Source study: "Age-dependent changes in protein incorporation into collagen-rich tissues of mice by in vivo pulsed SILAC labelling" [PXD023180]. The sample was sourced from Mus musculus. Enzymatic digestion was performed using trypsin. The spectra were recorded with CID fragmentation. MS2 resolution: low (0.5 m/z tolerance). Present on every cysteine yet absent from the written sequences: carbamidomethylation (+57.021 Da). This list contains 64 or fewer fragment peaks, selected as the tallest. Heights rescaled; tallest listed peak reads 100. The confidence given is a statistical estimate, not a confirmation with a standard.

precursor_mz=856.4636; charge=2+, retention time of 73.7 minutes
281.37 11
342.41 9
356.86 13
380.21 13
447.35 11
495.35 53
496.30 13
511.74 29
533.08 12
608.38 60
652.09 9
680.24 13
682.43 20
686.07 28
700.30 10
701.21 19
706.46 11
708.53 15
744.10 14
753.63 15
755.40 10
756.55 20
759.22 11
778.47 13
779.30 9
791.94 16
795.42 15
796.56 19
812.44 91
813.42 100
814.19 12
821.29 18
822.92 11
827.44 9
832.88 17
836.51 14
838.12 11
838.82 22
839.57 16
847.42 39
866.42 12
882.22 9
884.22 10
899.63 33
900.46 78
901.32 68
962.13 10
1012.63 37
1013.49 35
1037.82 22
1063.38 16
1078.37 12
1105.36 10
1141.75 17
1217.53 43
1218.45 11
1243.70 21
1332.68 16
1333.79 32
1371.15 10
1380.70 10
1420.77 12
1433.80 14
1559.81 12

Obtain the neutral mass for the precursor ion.
Take the m/z, subtract 1.00728, multiply what remains by 2, and you get 1710.913 Da.

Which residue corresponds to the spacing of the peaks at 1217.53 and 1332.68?
Taking the difference yields 115.15, in agreement with aspartate (D), residue mass 115.03.

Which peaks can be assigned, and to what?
[(380.21, "y3 +VQK[Label:13C(6)]"), (495.35, "y4 +D"), (608.38, "y5 +L"), (755.40, "y6 +F"), (812.44, "y7 +G"), (899.63, "y8 +S"), (1012.63, "y9 +L"), (1141.75, "y10 +E"), (686.07, "y12²⁺ +QT"), (700.30, "b6"), (813.42, "b7 +L"), (900.46, "b8 +S"), (1217.53, "b11 +GFL"), (1332.68, "b12 +D"), (1559.81, "b14 +VQ"), (682.43, "b6-H2O"), (795.42, "b7-H2O or y7-NH3"), (847.42, "parent-H2O²⁺"), (496.30, "y4 isotope"), (1218.45, "b11 isotope")]

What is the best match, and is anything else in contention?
{"DLLQTELSGFLDVQK[Label:13C(6)]": "99%"}